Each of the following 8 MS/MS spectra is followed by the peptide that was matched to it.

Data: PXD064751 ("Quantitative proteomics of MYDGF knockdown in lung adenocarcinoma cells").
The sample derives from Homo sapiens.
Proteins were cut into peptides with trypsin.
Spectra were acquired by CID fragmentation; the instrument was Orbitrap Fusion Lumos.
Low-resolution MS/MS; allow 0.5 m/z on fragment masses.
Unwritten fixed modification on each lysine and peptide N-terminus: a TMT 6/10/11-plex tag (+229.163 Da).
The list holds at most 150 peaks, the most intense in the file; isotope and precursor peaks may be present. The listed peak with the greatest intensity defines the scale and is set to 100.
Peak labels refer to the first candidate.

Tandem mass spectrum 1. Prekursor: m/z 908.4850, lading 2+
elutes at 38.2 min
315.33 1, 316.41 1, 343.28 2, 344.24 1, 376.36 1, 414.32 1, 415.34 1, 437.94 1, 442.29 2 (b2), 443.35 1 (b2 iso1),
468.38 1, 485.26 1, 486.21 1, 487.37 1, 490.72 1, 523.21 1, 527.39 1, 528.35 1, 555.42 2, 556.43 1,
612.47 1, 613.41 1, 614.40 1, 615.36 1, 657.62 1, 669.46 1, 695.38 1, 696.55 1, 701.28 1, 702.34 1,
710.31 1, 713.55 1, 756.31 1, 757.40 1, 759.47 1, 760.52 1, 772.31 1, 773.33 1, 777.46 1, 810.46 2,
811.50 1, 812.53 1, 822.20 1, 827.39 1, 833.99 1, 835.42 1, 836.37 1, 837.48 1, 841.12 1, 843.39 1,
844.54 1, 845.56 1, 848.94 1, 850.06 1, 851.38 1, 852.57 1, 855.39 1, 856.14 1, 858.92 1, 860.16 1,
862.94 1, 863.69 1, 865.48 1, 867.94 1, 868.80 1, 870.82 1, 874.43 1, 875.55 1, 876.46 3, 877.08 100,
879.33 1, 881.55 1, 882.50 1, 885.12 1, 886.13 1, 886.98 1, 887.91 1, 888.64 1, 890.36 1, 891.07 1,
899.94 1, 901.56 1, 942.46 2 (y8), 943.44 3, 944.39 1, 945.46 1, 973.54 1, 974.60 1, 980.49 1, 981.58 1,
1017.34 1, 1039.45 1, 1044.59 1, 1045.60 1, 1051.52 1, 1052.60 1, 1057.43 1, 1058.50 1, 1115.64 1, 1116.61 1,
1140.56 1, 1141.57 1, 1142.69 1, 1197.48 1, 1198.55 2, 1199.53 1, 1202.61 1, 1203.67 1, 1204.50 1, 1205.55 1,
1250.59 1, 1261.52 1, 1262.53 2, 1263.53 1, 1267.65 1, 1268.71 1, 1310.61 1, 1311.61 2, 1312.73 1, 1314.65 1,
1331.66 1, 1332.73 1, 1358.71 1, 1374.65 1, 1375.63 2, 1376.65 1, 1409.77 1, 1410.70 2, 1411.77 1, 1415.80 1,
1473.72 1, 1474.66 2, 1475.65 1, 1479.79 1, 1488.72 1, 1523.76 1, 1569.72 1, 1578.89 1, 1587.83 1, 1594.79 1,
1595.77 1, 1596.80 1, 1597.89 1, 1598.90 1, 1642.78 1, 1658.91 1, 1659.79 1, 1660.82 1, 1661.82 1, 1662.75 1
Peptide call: IVIGM[Oxidation]DVAASEFYR - very likely
Calculated monoisotopic mass: 1814.9440 Da
Mass error: +6.3 ppm

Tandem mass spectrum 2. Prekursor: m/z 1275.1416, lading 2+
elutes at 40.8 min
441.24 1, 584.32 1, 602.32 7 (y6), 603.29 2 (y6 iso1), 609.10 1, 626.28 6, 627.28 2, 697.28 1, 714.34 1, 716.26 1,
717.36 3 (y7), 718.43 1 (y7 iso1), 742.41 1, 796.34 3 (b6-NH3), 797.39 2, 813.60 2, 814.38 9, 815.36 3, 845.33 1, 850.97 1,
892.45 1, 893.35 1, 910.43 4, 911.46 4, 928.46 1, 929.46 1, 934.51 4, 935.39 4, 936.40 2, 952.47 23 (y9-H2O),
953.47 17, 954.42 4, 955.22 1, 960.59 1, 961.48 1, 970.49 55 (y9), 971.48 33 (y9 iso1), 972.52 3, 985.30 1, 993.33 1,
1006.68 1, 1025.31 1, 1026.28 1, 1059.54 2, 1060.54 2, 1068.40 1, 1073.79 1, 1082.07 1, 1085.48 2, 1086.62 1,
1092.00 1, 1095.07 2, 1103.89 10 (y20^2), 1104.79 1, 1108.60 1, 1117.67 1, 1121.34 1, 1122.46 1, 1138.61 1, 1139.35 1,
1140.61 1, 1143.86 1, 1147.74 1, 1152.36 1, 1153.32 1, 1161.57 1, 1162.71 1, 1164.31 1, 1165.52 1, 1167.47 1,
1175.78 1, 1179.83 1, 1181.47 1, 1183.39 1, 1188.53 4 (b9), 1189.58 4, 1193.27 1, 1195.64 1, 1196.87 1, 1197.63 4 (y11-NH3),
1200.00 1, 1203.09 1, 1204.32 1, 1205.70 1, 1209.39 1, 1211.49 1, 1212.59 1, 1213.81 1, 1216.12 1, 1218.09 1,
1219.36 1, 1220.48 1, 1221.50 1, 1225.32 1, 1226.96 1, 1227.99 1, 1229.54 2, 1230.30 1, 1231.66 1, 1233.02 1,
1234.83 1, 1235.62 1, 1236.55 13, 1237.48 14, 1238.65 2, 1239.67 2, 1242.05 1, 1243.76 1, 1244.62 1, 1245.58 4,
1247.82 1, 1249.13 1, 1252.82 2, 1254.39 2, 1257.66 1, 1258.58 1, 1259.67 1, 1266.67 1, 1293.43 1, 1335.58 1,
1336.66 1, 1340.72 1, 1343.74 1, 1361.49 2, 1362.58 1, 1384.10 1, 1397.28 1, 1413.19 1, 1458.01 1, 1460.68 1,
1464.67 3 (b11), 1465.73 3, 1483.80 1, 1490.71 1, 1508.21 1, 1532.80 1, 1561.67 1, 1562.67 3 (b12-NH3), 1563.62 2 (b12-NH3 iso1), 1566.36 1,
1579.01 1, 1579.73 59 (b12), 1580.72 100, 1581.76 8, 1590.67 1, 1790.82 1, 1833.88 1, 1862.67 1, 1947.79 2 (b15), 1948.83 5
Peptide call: NPPGFAFVEFEDPRDAADAVR - very likely
Calculated monoisotopic mass: 2548.2549 Da
Mass error: +5.4 ppm

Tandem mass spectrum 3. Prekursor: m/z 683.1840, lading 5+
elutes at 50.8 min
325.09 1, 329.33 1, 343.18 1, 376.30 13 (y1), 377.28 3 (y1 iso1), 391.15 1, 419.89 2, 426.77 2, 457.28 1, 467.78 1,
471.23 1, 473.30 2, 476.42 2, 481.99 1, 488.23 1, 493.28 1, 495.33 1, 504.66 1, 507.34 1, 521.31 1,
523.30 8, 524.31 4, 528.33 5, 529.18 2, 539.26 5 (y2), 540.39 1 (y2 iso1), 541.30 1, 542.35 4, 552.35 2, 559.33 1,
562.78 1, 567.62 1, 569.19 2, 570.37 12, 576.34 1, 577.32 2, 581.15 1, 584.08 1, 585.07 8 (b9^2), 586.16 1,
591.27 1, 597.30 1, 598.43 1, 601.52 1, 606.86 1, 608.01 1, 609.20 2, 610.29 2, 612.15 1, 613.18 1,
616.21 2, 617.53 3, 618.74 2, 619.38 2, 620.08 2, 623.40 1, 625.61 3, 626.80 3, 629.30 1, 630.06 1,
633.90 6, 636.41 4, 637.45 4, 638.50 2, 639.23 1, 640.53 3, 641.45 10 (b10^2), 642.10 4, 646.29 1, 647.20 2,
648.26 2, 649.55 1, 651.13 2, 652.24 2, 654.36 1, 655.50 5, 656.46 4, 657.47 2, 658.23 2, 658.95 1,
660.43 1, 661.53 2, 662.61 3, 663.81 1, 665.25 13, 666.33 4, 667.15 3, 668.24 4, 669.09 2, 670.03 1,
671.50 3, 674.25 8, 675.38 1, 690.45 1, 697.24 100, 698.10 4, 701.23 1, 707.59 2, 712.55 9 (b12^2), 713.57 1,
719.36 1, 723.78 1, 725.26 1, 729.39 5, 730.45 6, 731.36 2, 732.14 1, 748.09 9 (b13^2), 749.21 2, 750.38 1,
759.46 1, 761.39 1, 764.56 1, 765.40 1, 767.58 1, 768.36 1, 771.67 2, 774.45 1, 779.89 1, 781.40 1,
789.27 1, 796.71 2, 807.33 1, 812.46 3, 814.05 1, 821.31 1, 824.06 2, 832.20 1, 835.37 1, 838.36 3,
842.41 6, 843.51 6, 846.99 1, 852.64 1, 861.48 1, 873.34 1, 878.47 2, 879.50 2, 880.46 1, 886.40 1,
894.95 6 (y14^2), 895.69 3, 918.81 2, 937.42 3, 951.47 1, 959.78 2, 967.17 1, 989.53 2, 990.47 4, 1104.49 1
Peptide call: TVLLSLQALLAAAEPDDPQDAVVANQYK - very likely
Calculated monoisotopic mass: 3410.8703 Da
Mass error: +3.9 ppm

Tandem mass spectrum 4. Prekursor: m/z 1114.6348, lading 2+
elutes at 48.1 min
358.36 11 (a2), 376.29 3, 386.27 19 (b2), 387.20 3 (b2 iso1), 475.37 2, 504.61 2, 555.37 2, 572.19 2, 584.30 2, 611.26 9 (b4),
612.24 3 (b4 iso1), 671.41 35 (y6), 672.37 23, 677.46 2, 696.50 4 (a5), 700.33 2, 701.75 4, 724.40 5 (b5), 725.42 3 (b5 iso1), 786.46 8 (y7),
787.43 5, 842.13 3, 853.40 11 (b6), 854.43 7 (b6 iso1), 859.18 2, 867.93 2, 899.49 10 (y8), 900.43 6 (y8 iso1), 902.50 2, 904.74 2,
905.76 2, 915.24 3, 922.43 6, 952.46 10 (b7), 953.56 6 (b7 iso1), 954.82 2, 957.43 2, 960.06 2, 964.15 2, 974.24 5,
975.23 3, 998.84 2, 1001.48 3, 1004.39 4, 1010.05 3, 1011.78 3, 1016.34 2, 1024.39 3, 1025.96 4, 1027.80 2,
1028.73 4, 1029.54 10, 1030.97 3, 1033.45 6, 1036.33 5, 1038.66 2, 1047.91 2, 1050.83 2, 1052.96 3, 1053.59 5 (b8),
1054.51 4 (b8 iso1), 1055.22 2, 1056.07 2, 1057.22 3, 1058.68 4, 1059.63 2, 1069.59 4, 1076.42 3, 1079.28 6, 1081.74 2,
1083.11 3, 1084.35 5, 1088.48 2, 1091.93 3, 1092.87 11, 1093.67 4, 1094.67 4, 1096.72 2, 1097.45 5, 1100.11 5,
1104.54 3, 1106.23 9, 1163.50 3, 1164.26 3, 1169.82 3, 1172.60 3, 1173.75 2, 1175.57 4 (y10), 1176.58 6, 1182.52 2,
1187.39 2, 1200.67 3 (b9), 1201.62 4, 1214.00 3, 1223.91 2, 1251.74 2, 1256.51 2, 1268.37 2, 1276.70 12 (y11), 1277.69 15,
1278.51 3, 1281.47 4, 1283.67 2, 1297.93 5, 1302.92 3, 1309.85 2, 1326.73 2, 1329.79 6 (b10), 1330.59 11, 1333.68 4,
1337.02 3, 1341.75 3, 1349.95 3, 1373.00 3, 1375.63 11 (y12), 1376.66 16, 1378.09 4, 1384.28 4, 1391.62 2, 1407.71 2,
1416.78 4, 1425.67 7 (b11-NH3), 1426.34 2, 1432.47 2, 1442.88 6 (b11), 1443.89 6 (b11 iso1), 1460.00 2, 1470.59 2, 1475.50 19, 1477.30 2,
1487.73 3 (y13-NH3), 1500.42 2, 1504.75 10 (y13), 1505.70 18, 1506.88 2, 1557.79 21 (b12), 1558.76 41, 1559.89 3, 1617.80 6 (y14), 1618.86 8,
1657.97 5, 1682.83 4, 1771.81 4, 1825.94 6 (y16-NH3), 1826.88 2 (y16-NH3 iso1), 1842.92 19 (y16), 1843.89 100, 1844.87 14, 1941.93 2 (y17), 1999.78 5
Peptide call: GVPQIEVTFEIDVNGILR - near certain
Calculated monoisotopic mass: 2227.2415 Da
Mass error: +6.1 ppm

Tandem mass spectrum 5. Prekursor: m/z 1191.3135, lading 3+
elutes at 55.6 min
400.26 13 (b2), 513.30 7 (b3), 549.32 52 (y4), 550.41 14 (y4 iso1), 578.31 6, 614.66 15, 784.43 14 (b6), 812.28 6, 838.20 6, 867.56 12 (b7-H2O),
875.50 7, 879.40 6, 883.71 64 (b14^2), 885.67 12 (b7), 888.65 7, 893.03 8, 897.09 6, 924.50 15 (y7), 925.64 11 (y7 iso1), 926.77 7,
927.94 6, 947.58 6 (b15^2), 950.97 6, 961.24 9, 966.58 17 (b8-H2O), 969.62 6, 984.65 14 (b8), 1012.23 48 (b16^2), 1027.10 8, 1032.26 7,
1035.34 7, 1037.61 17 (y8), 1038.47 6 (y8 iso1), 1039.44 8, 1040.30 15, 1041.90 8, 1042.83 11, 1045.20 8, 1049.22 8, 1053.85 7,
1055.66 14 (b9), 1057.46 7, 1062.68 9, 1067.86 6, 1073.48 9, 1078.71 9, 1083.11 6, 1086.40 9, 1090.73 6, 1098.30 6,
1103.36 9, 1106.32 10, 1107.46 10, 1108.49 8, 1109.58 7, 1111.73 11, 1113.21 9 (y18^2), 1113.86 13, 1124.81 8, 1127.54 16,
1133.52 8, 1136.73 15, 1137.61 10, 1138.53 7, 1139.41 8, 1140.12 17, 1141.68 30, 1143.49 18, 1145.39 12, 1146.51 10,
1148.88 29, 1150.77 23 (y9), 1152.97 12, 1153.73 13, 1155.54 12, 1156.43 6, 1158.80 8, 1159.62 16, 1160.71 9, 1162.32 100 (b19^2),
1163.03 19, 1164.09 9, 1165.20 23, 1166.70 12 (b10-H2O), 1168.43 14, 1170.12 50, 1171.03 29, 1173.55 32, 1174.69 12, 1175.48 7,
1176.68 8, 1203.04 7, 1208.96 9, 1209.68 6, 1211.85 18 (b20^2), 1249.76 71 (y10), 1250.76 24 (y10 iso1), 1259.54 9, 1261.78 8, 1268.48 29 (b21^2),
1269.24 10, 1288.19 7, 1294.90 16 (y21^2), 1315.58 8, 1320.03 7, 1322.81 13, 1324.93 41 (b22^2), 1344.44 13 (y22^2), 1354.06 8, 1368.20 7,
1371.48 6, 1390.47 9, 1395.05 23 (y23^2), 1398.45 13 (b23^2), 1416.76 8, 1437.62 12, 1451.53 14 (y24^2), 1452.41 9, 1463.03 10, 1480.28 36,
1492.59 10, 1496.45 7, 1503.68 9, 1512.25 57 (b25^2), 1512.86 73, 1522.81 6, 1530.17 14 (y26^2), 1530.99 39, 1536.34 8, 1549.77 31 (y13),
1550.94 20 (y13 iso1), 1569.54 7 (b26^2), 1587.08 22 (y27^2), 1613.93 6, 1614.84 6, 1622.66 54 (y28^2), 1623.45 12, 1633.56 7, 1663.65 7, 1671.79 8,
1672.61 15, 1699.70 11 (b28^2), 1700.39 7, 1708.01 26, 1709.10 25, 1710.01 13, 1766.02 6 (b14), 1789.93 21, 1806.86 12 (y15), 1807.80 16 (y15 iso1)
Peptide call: VALTGLTVAEYFRDQEGQDVLLFIDNIFR - near certain
Calculated monoisotopic mass: 3570.8925 Da
Mass error: +7.3 ppm

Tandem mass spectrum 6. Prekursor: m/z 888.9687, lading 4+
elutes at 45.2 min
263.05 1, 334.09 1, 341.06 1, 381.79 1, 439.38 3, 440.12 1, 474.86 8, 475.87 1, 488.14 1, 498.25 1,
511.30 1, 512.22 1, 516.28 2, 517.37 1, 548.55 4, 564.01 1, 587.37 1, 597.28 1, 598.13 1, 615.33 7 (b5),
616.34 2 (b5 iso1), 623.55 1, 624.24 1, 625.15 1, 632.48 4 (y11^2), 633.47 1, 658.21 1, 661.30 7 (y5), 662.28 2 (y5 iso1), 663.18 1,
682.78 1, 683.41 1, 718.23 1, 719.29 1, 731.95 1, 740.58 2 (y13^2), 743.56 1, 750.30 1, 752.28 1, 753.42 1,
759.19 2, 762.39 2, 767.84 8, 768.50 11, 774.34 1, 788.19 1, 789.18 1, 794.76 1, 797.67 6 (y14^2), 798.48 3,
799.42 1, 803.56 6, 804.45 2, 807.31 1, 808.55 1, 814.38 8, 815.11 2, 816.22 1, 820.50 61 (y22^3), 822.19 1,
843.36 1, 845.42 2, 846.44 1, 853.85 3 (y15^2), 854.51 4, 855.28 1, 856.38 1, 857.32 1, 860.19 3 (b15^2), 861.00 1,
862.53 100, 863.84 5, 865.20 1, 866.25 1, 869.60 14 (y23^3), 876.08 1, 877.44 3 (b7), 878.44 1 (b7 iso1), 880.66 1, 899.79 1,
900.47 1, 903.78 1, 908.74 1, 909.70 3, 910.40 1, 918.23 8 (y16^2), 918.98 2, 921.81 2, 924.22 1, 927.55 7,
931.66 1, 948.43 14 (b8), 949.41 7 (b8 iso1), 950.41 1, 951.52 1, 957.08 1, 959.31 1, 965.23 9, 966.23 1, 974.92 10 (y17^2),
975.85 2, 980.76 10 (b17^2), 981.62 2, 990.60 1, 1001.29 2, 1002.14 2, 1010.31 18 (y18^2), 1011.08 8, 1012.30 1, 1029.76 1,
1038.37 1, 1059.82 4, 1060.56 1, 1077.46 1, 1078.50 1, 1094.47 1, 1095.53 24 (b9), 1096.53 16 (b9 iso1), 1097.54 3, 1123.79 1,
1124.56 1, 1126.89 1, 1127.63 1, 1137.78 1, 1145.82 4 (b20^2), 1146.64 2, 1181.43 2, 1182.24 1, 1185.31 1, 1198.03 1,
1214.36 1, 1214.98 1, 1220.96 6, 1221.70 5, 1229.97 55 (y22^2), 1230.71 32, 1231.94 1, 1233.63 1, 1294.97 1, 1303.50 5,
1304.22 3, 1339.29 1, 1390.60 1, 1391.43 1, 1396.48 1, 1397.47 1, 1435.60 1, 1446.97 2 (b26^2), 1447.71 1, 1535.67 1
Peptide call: GAGTVFDAFPDQVAIQLNDTHPALAIPELM[Oxidation]R - near certain
Calculated monoisotopic mass: 3551.8285 Da
Mass error: +4.8 ppm

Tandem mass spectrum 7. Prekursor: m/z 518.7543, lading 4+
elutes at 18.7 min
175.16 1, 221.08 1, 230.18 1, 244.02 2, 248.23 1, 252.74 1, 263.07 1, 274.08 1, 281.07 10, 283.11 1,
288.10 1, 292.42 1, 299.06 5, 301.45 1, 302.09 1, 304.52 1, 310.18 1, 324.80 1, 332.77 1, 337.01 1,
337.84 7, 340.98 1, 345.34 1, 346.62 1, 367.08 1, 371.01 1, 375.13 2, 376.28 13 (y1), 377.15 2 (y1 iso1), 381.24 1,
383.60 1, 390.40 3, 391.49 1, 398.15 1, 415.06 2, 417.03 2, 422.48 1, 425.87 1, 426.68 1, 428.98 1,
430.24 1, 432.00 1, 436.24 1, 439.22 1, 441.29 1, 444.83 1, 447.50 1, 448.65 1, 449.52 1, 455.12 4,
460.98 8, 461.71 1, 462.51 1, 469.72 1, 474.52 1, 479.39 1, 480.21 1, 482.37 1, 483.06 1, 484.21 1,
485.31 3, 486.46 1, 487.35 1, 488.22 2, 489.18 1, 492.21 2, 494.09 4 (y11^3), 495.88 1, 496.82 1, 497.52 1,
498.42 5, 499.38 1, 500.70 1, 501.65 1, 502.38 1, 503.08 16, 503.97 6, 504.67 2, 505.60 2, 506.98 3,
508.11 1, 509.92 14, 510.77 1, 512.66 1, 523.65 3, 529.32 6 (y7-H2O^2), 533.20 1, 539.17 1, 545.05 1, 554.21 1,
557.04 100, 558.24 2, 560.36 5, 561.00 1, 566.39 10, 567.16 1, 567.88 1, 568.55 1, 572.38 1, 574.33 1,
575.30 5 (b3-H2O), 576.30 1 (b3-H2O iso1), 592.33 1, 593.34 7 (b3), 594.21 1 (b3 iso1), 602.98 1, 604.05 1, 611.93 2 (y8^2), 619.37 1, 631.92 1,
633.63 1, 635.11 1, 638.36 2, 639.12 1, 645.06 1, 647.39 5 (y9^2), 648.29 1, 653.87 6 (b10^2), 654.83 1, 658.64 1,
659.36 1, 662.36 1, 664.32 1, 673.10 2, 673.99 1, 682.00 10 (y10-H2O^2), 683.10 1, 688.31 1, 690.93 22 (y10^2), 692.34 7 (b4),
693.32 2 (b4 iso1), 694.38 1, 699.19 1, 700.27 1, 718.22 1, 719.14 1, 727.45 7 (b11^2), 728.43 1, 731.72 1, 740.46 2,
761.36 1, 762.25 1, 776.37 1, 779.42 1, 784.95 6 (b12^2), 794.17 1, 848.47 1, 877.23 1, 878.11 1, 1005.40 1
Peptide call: DFTVSAM[Oxidation]HGDM[Oxidation]DQK - near certain
Calculated monoisotopic mass: 2070.9756 Da
Mass error: +6.0 ppm

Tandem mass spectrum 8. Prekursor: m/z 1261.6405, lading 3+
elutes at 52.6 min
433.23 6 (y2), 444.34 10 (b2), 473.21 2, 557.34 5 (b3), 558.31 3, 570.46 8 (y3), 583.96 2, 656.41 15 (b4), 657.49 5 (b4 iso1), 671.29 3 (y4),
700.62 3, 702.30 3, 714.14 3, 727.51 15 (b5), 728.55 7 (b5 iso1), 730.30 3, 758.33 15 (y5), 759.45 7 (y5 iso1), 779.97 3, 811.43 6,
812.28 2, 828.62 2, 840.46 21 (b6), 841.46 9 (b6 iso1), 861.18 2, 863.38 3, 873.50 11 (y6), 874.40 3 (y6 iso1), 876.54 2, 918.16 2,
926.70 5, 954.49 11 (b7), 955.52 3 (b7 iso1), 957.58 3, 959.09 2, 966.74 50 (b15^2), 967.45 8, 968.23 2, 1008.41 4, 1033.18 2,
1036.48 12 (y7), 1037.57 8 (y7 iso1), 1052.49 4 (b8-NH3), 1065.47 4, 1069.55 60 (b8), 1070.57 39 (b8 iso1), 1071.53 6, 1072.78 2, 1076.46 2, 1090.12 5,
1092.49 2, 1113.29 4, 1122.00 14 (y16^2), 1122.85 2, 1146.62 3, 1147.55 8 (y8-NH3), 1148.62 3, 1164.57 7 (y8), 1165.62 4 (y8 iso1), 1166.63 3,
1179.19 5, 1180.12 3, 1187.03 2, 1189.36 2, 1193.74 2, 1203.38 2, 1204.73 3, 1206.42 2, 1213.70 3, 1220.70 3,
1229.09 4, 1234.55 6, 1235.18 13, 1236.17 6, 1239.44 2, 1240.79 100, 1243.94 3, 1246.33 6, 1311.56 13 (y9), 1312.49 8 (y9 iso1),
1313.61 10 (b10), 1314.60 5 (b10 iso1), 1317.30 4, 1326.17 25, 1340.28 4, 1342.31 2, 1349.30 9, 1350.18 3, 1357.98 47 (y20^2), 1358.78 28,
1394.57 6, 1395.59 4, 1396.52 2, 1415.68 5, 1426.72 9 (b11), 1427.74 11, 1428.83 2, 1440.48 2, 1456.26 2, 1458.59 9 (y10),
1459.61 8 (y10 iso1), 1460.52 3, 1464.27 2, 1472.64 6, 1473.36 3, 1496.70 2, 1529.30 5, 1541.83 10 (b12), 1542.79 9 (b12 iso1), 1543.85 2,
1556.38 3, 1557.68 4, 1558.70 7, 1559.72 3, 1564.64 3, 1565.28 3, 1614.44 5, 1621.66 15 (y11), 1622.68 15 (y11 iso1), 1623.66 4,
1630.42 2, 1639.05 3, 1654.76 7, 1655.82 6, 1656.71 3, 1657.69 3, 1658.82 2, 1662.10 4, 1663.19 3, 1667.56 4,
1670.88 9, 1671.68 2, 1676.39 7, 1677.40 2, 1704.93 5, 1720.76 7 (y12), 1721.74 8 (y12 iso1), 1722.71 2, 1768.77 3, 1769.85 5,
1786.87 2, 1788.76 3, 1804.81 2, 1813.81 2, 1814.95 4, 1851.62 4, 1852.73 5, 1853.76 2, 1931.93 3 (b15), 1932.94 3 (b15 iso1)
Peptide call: VDIVAINDPFIDLNYMVYM[Oxidation]FQYDSTHGK - near certain
Calculated monoisotopic mass: 3781.8778 Da
Mass error: +5.8 ppm